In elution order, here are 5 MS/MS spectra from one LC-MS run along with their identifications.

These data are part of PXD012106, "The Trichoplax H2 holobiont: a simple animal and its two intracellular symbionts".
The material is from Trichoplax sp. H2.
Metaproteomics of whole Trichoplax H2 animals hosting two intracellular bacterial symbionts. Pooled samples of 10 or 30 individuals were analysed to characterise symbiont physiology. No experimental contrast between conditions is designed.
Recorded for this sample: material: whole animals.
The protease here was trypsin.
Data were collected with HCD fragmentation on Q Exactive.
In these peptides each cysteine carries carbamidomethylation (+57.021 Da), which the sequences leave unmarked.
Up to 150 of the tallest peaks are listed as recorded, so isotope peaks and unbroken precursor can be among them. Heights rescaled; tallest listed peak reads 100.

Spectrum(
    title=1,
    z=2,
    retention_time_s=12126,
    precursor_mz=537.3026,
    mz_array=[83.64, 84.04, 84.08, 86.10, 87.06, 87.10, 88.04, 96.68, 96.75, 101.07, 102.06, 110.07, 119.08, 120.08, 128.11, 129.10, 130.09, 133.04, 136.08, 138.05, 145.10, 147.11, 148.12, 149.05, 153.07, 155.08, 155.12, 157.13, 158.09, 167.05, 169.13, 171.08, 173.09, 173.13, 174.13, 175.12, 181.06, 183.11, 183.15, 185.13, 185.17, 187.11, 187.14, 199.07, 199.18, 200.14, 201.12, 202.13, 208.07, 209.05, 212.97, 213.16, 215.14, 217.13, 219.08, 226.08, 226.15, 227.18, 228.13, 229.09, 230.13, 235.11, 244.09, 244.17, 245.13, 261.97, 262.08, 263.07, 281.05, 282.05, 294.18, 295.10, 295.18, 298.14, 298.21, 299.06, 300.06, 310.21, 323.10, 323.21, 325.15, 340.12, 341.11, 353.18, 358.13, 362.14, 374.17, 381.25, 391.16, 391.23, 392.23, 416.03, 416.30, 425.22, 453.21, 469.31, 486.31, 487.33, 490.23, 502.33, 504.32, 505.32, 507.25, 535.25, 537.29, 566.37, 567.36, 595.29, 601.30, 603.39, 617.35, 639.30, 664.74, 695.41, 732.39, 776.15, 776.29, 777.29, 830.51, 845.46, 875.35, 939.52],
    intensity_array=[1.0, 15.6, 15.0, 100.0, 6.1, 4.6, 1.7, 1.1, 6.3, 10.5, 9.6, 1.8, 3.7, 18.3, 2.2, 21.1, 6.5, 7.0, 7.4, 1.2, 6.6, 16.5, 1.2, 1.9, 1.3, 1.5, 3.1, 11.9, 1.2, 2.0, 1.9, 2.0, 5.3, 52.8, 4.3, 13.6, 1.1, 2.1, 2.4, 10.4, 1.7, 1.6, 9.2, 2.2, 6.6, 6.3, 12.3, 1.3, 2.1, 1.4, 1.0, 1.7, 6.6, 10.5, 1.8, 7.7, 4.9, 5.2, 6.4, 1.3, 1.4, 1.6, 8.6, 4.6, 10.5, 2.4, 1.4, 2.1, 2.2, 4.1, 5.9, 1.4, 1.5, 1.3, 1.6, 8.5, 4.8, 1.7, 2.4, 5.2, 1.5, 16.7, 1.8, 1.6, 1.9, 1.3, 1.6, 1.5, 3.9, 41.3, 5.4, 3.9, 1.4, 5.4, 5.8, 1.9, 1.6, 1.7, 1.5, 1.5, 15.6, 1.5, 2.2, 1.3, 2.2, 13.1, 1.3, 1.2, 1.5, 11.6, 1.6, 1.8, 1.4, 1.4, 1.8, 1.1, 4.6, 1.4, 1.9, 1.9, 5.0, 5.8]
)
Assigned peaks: [(147.11, "y1"), (294.18, "y2"), (391.23, "y3"), (504.32, "y4"), (603.39, "y5"), (830.51, "y7"), (244.09, "b2"), (358.13, "b3"), (129.10, "y1-H2O"), (130.09, "y1-NH3"), (486.31, "y4-H2O"), (226.08, "b2-H2O"), (340.12, "b3-H2O"), (341.11, "b3-NH3"), (453.21, "b4-H2O"), (102.06, "a1"), (310.21, "int VLP"), (84.04, "imm. E-H2O"), (84.08, "imm. K-NH3"), (86.10, "imm. L/I"), (87.06, "imm. N"), (120.08, "imm. F"), (87.10, "imm. L/I M+1"), (148.12, "y1 M+1"), (295.18, "y2 M+1"), (392.23, "y3 M+1"), (505.32, "y4 M+1")]
Leading candidate: ENNLVLPFK, 0.99
Precursor error: -1.0 ppm
Bond coverage: 7 of 8

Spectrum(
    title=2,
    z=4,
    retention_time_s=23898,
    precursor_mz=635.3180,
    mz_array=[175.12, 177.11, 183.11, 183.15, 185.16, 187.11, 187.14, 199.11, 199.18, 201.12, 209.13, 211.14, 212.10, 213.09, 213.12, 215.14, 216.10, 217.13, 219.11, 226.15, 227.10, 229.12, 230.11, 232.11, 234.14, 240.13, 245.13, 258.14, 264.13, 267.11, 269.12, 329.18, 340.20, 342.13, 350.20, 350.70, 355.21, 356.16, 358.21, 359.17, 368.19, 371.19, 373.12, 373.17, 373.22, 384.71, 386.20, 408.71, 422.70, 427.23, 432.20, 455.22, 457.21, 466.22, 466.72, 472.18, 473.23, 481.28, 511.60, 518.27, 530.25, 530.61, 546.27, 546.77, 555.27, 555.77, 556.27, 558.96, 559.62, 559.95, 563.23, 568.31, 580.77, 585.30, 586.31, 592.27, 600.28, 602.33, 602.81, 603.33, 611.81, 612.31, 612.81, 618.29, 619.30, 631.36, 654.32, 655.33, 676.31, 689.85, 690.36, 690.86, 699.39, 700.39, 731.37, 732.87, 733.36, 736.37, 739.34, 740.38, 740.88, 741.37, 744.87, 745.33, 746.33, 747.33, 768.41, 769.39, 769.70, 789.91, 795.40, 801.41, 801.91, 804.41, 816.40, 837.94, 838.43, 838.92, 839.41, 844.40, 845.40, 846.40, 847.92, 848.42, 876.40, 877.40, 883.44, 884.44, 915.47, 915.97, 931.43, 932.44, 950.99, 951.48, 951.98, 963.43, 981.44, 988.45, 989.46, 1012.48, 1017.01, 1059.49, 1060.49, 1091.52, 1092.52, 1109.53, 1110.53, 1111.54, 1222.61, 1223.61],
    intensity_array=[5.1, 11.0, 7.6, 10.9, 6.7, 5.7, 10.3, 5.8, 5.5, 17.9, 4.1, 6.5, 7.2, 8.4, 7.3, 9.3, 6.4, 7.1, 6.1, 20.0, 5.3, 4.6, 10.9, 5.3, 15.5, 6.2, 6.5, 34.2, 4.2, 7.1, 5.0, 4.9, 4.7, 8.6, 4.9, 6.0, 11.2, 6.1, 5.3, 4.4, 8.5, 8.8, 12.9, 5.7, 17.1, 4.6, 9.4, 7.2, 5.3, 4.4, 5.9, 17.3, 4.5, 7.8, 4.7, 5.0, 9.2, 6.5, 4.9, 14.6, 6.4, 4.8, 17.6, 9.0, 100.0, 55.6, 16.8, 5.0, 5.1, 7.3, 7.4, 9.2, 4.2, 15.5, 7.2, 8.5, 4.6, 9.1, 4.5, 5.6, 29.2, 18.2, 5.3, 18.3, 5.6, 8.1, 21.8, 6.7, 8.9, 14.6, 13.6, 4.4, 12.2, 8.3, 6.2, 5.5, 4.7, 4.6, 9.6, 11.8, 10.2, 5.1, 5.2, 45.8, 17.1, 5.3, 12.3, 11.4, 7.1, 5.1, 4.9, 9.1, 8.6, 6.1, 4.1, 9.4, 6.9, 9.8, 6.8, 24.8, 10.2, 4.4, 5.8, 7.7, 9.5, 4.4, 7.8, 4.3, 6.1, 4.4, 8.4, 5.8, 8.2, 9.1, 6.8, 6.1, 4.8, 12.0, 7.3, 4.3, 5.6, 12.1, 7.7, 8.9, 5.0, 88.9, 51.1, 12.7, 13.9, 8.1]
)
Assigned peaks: [(234.14, "y2"), (518.27, "y4"), (631.36, "y5"), (768.41, "y6"), (384.71, "y6(2+)"), (883.44, "y7"), (1012.48, "y8"), (1109.53, "y9"), (555.27, "y9(2+)"), (1222.61, "y10"), (611.81, "y10(2+)"), (689.85, "y12(2+)"), (740.38, "y13(2+)"), (804.41, "y15(2+)"), (847.92, "y16(2+)"), (226.15, "b2"), (373.22, "b3"), (585.30, "b5"), (745.33, "b6"), (373.17, "b6(2+)"), (844.40, "b7"), (422.70, "b7(2+)"), (931.43, "b8"), (466.22, "b8(2+)"), (988.45, "b9"), (1059.49, "b10"), (530.25, "b10(2+)"), (580.77, "b11(2+)"), (1091.52, "y9-H2O"), (546.27, "y9-H2O(2+)"), (602.81, "y10-H2O(2+)"), (731.37, "y13-H2O(2+)"), (795.40, "y15-H2O(2+)"), (838.92, "y16-H2O(2+)"), (839.41, "y16-NH3(2+)"), (209.13, "b2-NH3"), (355.21, "b3-H2O"), (457.21, "b8-H2O(2+)"), (600.28, "b12-H2O(2+)"), (816.40, "a7"), (183.15, "int IP-CO"), (187.11, "int VS"), (199.11, "int PE-CO"), (211.14, "int IP"), (212.10, "int GAT-H2O"), (213.09, "int PD"), (216.10, "int SGA"), (217.13, "int PF-CO"), (227.10, "int PE"), (230.11, "int GAT"), (240.13, "int TGV-H2O"), (245.13, "int PF"), (258.14, "int TGV"), (329.18, "int ATGV"), (342.13, "int PED"), (373.12, "int PDC"), (472.18, "int PDCV"), (739.34, "int PEDHLF"), (466.72, "b8(2+) M+1"), (546.77, "y9-H2O(2+) M+1"), (555.77, "y9(2+) M+1"), (556.27, "y9(2+) M+2"), (586.31, "b5 M+1"), (612.31, "y10(2+) M+1"), (612.81, "y10(2+) M+2"), (690.36, "y12(2+) M+1"), (690.86, "y12(2+) M+2"), (740.88, "y13(2+) M+1"), (746.33, "b6 M+1"), (747.33, "b6 M+2"), (845.40, "b7 M+1"), (846.40, "b7 M+2"), (848.42, "y16(2+) M+1"), (884.44, "y7 M+1"), (989.46, "b9 M+1"), (1060.49, "b10 M+1"), (1092.52, "y9-H2O M+1"), (1110.53, "y9 M+1"), (1111.54, "y9 M+2"), (1223.61, "y10 M+1")]
Leading candidate: KPFPDCVSGATGVIPEDHLFHSK, 0.99
Precursor error: +2.2 ppm
Bond coverage: 17 of 22

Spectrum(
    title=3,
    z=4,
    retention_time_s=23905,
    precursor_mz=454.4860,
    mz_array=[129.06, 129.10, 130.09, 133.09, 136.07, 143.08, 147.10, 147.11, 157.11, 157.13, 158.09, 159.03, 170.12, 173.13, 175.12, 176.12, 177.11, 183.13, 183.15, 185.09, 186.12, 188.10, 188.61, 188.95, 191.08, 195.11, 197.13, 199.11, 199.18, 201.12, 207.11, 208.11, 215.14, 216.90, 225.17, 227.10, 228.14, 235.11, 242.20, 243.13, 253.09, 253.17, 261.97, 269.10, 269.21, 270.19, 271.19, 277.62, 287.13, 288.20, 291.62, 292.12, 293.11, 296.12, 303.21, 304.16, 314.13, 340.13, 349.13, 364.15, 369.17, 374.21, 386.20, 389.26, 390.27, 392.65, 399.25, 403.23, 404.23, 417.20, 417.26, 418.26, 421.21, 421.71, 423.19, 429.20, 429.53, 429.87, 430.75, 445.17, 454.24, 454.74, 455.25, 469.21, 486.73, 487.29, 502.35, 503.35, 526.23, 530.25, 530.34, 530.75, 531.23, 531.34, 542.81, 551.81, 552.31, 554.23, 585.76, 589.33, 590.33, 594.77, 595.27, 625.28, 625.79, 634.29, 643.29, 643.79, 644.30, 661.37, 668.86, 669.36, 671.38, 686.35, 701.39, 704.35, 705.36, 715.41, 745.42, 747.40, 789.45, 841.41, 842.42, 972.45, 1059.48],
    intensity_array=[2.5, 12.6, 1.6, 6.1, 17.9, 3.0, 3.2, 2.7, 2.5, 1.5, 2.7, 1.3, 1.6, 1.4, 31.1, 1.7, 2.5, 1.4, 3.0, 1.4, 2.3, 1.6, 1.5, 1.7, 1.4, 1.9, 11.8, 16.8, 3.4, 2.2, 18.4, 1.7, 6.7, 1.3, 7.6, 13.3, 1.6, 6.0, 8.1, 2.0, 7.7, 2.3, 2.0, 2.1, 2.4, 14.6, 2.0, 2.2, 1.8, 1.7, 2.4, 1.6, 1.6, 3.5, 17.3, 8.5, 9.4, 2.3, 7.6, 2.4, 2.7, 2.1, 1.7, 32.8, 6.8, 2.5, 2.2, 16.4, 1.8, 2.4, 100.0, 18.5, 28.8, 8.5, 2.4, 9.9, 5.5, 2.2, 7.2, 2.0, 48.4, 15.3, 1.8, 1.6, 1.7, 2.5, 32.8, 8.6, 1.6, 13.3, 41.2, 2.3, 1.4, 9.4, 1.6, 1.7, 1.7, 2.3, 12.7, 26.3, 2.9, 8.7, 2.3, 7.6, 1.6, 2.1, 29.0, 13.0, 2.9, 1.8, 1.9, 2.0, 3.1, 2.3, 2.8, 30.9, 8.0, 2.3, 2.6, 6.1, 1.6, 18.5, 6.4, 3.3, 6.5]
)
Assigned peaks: [(175.12, "y1"), (304.16, "y2"), (403.23, "y3"), (589.33, "y5"), (704.35, "y6"), (841.41, "y7"), (421.21, "y7(2+)"), (972.45, "y8"), (486.73, "y8(2+)"), (1059.48, "y9"), (530.25, "y9(2+)"), (594.77, "y10(2+)"), (643.29, "y11(2+)"), (429.20, "y11(3+)"), (270.19, "b2"), (417.26, "b3"), (530.34, "b4"), (157.11, "y1-H2O"), (158.09, "y1-NH3"), (287.13, "y2-NH3"), (386.20, "y3-NH3"), (686.35, "y6-H2O"), (585.76, "y10-H2O(2+)"), (634.29, "y11-H2O(2+)"), (253.17, "b2-NH3"), (399.25, "b3-H2O"), (242.20, "a2"), (389.26, "a3"), (502.35, "a4"), (199.11, "int PE-CO"), (227.10, "int PE"), (253.09, "int HD"), (269.10, "int MH"), (296.12, "int PES-H2O"), (314.13, "int PES"), (340.13, "int HDS"), (176.12, "y1 M+1"), (271.19, "b2 M+1"), (390.27, "a3 M+1"), (404.23, "y3 M+1"), (418.26, "b3 M+1"), (421.71, "y7(2+) M+1"), (429.53, "y11(3+) M+1"), (429.87, "y11(3+) M+2"), (503.35, "a4 M+1"), (530.75, "y9(2+) M+1"), (531.34, "b4 M+1"), (590.33, "y5 M+1"), (595.27, "y10(2+) M+1"), (643.79, "y11(2+) M+1"), (705.36, "y6 M+1"), (842.42, "y7 M+1")]
Leading candidate: RLFLPESMHDSVVER, 0.99
Precursor error: +0.2 ppm
Bond coverage: 12 of 14

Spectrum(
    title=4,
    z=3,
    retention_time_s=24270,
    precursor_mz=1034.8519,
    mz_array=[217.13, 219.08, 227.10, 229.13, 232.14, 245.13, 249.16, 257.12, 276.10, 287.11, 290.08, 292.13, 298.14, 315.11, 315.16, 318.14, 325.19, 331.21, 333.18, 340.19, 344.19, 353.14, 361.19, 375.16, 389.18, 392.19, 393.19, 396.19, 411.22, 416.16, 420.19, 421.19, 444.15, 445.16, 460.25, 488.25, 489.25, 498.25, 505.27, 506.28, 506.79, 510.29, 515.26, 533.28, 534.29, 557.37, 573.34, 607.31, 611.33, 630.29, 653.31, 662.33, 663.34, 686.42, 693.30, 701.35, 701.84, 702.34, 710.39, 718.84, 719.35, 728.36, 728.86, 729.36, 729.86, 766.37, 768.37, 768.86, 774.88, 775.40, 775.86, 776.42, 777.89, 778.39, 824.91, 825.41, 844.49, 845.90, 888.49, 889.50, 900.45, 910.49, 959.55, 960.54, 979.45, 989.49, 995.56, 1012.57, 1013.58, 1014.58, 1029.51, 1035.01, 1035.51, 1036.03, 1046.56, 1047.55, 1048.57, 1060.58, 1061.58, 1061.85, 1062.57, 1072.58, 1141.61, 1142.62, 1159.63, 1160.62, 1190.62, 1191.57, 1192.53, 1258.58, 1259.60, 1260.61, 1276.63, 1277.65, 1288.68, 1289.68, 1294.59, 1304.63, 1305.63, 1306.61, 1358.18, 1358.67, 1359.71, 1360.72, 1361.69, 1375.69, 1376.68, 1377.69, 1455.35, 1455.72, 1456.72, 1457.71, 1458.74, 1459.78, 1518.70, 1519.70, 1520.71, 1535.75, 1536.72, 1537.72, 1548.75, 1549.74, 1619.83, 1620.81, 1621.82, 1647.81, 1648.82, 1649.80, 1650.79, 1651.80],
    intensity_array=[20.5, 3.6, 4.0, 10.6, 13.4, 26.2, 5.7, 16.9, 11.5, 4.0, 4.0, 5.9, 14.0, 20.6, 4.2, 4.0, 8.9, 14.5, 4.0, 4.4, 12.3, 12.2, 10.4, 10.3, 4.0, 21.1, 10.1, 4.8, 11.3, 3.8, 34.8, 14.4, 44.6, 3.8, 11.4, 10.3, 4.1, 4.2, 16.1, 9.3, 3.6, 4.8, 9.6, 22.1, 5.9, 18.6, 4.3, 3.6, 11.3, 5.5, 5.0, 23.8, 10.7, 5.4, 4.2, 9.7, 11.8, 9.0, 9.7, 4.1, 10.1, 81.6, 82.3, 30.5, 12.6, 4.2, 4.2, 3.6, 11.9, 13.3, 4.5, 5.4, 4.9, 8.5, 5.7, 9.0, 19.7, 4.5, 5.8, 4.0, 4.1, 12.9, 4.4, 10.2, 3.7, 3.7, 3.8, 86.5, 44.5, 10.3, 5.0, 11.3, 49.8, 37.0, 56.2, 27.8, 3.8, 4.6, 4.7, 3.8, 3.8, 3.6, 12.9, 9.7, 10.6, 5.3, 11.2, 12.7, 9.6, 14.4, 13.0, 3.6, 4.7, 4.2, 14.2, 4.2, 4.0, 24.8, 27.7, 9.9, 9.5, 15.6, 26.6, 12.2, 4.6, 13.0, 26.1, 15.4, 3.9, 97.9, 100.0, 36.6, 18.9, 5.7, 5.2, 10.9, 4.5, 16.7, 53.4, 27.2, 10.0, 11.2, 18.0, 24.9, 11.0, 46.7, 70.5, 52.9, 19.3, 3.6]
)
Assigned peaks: [(232.14, "y2"), (331.21, "y3"), (460.25, "y4"), (573.34, "y5"), (686.42, "y6"), (844.49, "y8"), (1012.57, "y10"), (506.79, "y10(2+)"), (1141.61, "y11"), (1455.72, "y14"), (728.36, "y14(2+)"), (777.89, "y15(2+)"), (219.08, "b2"), (276.10, "b3"), (389.18, "b4"), (1304.63, "b11"), (701.35, "b12(2+)"), (1548.75, "b13"), (774.88, "b13(2+)"), (1647.81, "b14"), (995.56, "y10-NH3"), (719.35, "y14-H2O(2+)"), (766.37, "b13-NH3(2+)"), (361.19, "a4"), (1276.63, "a11"), (1619.83, "a14"), (298.14, "int EPA"), (315.11, "int PGC"), (340.19, "int PEL"), (344.19, "int PFV"), (444.15, "int PGCE"), (445.16, "int PGCE M+1"), (728.86, "y14(2+) M+1"), (729.36, "y14(2+) M+2"), (729.86, "y14(2+) M+3"), (778.39, "y15(2+) M+1"), (1013.58, "y10 M+1"), (1014.58, "y10 M+2"), (1142.62, "y11 M+1"), (1305.63, "b11 M+1"), (1456.72, "y14 M+1"), (1457.71, "y14 M+2"), (1648.82, "b14 M+1")]
Leading candidate: SMGLYQERPELPFVPGCEPAGTIIEVGR, 0.99
Precursor error: +0.8 ppm
Bond coverage: 15 of 27

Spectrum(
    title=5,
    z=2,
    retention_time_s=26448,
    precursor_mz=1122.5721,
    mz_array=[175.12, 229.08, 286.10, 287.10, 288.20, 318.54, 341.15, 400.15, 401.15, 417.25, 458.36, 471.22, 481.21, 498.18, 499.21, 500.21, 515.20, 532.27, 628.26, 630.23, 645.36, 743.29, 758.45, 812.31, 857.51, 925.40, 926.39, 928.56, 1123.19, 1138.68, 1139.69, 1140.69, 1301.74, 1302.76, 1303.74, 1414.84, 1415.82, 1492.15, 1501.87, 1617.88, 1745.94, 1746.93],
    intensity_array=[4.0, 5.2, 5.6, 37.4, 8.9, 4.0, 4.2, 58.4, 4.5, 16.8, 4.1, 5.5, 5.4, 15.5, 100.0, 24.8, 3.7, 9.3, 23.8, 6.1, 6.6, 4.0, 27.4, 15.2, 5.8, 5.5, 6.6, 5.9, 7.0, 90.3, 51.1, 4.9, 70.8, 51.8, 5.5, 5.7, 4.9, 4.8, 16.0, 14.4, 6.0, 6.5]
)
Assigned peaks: [(175.12, "y1"), (288.20, "y2"), (417.25, "y3"), (532.27, "y4"), (645.36, "y5"), (758.45, "y6"), (857.51, "y7"), (928.56, "y8"), (1138.68, "y10"), (1301.74, "y11"), (1414.84, "y12"), (1501.87, "y13"), (1745.94, "y15"), (229.08, "b2"), (286.10, "b3"), (400.15, "b4"), (499.21, "b5"), (628.26, "b6"), (743.29, "b7"), (481.21, "b5-H2O"), (812.31, "b8-H2O"), (925.40, "b9-H2O"), (471.22, "a5"), (287.10, "int DGN"), (401.15, "b4 M+1"), (500.21, "b5 M+1"), (1139.69, "y10 M+1"), (1140.69, "y10 M+2"), (1302.76, "y11 M+1")]
Leading candidate: [+42.0106]-ADGNVEDSIYPIAVLIDELR, 0.99
Precursor error: -1.1 ppm
Bond coverage: 17 of 19